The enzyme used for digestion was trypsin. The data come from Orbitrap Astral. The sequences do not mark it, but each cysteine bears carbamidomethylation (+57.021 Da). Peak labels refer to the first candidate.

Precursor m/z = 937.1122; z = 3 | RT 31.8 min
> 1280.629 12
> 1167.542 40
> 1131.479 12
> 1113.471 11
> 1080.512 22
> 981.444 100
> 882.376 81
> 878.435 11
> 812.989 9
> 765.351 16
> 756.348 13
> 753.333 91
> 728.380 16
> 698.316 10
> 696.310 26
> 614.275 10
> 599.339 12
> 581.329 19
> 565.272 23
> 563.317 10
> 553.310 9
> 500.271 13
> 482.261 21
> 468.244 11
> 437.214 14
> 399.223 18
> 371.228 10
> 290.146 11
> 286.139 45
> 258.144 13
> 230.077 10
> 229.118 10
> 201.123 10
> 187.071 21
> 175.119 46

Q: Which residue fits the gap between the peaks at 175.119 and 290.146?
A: The gap is 115.027, which matches aspartate (D), residue mass 115.027.

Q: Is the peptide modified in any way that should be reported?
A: No, nothing to report.

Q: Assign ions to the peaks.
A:
175.12	y1 +R
290.15	y2 +D
437.21	y3 +F
565.27	y4 +Q
696.31	y5 +M
753.33	y6 +G
882.38	y7 +E
981.44	y8 +V
1080.51	y9 +V
1167.54	y10 +S
1280.63	y11 +L
187.07	b2 +EG
286.14	b3 +V
399.22	b4 +I
500.27	b5 +T
599.34	b6 +V
728.38	b7 +E
482.26	b5-H2O
581.33	b6-H2O
258.14	a3
371.23	a4
201.12	internal TV
229.12	internal VE
230.08	internal DN

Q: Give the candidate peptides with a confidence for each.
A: EGVITVEEGSGLDNELSVVEGMQFDR, 0.98